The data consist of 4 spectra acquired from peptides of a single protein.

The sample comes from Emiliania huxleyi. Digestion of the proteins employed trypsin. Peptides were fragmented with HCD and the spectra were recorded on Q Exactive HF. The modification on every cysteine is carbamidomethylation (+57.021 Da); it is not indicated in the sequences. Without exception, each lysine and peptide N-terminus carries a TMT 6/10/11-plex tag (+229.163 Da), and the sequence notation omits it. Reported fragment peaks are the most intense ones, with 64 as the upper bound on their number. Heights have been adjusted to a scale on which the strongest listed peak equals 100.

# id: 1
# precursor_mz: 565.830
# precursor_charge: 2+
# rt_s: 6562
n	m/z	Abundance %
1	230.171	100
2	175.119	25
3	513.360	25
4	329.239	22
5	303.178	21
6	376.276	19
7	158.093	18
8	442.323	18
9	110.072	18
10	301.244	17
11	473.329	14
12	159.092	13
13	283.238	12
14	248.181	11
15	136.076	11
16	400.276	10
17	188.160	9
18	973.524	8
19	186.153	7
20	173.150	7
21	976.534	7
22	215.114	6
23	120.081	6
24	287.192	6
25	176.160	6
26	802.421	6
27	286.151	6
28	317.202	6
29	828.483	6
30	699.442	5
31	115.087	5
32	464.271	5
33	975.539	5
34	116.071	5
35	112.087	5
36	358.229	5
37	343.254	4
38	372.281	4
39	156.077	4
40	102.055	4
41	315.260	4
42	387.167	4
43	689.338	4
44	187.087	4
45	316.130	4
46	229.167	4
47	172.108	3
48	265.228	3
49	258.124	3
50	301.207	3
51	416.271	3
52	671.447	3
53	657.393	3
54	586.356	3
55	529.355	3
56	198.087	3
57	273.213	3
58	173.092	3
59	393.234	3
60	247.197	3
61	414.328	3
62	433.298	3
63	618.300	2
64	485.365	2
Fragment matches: 230.17 = cleaved tag; 175.12 = y1; 513.36 = b3; 329.24 = b1; 303.18 = y3; 158.09 = y1-NH3; 442.32 = b2; 301.24 = a1; 159.09 = imm(W); 215.11 = y2-NH3; 802.42 = y7; 286.15 = y3-NH3; 828.48 = b5; 699.44 = b4; 112.09 = imm(R-NH3); 102.06 = imm(E); 387.17 = AWE internal; 689.34 = y6; 671.45 = a4; 414.33 = a2; 618.30 = y5; 485.37 = a3
First choice: VLAWEAGR [0.99]

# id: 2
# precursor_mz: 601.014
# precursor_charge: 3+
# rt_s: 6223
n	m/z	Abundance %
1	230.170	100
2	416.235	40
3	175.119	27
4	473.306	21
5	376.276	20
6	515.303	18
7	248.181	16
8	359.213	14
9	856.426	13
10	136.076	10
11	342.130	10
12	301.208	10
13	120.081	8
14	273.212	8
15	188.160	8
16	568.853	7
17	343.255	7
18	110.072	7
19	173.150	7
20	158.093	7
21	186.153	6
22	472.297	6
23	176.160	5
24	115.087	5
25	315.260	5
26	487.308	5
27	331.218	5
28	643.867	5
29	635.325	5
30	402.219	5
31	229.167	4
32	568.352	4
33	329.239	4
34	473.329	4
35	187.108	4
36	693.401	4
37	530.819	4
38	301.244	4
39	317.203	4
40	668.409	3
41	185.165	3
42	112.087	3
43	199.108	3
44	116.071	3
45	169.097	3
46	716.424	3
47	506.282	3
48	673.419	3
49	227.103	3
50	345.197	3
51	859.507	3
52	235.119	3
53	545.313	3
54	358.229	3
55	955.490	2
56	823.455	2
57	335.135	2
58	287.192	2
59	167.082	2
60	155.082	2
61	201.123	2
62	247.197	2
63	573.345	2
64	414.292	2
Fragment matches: 230.17 = cleaved tag; 416.24 = b2; 175.12 = y1; 473.31 = y6(2+); 515.30 = b3; 856.43 = b6; 342.13 = PED internal; 301.21 = b1; 273.21 = a1; 158.09 = y1-NH3; 487.31 = a3; 643.87 = y9(2+); 693.40 = y10(2+); 530.82 = y7(2+); 112.09 = imm(R-NH3); 716.42 = y4-NH3; 358.23 = y4-H2O(2+); 955.49 = b7
First choice: ADVPEDVLSNKR [0.99]

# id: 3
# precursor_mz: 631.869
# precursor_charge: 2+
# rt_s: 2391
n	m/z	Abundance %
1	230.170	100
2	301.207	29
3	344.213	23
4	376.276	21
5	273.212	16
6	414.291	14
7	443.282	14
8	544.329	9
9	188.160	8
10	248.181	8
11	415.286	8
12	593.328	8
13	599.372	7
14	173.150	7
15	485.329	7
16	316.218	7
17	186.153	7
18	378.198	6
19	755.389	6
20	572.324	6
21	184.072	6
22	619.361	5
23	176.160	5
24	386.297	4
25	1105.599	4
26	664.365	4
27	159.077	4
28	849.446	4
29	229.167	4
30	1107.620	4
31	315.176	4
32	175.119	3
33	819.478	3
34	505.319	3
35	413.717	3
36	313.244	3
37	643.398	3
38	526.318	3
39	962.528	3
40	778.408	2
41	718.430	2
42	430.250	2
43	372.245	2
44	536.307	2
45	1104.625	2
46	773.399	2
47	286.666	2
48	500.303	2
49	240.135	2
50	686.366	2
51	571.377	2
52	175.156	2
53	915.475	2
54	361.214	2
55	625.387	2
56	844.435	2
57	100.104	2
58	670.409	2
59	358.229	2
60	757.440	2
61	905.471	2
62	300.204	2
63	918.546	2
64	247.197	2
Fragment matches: 230.17 = cleaved tag; 301.21 = b1; 376.28 = y1; 273.21 = a1; 414.29 = b2; 593.33 = y3; 599.37 = b4; 485.33 = b3; 386.30 = a2; 664.37 = y4; 849.45 = y6; 962.53 = y7; 778.41 = y5; 536.31 = y2; 571.38 = a4; 670.41 = b5
First choice: ALANAGCK [0.99]
Further peaks fit a co-eluting peptide: NVTVNEK, 2+, precursor 631.38. Ions: 443.28 = b2; 505.32 = y2; 544.33 = b3; 619.36 = y3; 643.40 = b4; 718.43 = y4; 757.44 = b5; 819.48 = y5; 918.55 = y6

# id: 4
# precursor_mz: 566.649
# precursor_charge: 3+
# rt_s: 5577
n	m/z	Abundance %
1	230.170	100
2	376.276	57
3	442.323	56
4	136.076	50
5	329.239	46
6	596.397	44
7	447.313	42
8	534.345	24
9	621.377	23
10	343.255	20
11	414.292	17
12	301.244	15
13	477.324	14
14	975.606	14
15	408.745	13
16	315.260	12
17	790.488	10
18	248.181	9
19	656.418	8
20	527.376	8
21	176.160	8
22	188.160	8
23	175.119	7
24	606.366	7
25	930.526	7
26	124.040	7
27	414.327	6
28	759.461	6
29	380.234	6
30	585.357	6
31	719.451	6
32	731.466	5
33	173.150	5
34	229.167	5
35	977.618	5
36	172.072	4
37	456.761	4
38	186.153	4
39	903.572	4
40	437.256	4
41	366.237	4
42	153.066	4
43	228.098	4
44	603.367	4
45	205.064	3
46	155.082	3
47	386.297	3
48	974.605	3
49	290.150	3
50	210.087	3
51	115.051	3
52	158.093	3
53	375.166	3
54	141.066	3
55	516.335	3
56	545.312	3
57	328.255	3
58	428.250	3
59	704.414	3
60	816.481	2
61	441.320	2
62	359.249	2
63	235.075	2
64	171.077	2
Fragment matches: 230.17 = cleaved tag; 376.28 = y1; 442.32 = b2; 136.08 = imm(Y); 329.24 = b1; 596.40 = b4; 447.31 = y2; 534.35 = y3; 621.38 = y4; 301.24 = a1; 930.53 = b8; 414.33 = a2; 759.46 = b5; 731.47 = a5; 172.07 = GGG internal; 603.37 = y4-H2O; 205.06 = GM(ox) internal; 155.08 = PG internal; 115.05 = GG internal; 375.17 = PGYG internal; 516.34 = y3-H2O; 545.31 = prec-CH4SO(3+); 704.41 = y5-CH4SO; 816.48 = b6; 359.25 = y1-NH3; 235.08 = M(ox)S internal
First choice: VIPGYGGGM(ox)SSAK [0.99]

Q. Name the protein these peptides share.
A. Enoyl-ACP reductase (EMIHUDRAFT_462385, R1DPI9).

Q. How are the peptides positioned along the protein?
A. ALANAGCK (72-79), ADVPEDVLSNKR (131-142), VIPGYGGGMSSAK (229-241), VLAWEAGR (250-257).

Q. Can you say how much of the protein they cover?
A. The peptides cover 41 of the 352 residues, i.e. 12%.